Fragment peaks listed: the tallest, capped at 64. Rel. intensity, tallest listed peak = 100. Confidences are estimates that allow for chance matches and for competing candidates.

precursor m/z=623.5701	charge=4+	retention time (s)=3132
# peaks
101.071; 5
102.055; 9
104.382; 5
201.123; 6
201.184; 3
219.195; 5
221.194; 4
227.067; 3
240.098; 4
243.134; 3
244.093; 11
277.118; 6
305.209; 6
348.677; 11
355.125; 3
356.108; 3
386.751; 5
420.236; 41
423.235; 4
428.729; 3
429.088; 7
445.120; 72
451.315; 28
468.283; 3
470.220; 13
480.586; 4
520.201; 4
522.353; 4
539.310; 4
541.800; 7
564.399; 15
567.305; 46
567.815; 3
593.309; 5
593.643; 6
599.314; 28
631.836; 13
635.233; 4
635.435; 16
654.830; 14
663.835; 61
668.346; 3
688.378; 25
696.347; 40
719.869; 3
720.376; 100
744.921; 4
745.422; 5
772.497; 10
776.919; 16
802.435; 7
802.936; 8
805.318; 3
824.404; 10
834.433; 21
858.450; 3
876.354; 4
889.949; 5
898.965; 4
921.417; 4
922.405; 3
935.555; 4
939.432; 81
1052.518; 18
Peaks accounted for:
| m/z | ion |
|---|---|
| 101.071 | Imm-Q |
| 102.055 | Imm-E |
| 243.134 | internal-LE |
| 244.093 | internal-QD |
| 277.118 | internal-FE |
| 305.209 | intact tag |
| 386.751 | y4^2 |
| 420.236 | b1 |
| 451.315 | y1 |
| 468.283 | y5^2 |
| 480.586 | y9^3 |
| 520.201 | internal-FEQD |
| 539.310 | a2 |
| 541.800 | y6^2 |
| 564.399 | y2 |
| 567.305 | b2 |
| 599.314 | y7^2 |
| 631.836 | y8-CH4SO^2 |
| 635.435 | y3 |
| 654.830 | y8-H2O^2 |
| 663.835 | y8^2 |
| 668.346 | a3 |
| 688.378 | y9-CH4SO^2 |
| 696.347 | b3 |
| 720.376 | y9^2 |
| 744.921 | y10-CH4SO^2 |
| 745.422 | y10-CH4SO^2 13C |
| 772.497 | y4 |
| 776.919 | y10^2 |
| 802.435 | y11-CH4SO^2 |
| 802.936 | y11-CH4SO^2 13C |
| 824.404 | b4 |
| 834.433 | y11^2 |
| 889.949 | y12-NH3^2 |
| 921.417 | b5-H2O |
| 922.405 | b5-NH3 |
| 935.555 | y5 |
| 939.432 | b5 |
| 1052.518 | b6 |
Suggested sequence: [+304.2054]-DFEQDILEDM[+15.9949]YHAIK[+304.2054] - 99%
PTMs: an iTRAQ 8-plex tag on the N-terminus, oxidation on M10 and an iTRAQ 8-plex tag on K15 | Mass error: -2.0 ppm | Intensity explained: 79% | Bond coverage: 14 of 14 | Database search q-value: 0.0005

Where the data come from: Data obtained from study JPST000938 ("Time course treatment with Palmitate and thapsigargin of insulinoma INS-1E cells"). The sample originates from Rattus rattus. Sample details: material: INS-1E insulinoma cells; strain: INS-1E. Proteins were subjected to digestion with trypsin. Instrument = LTQ Orbitrap Velos; fragmentation = HCD.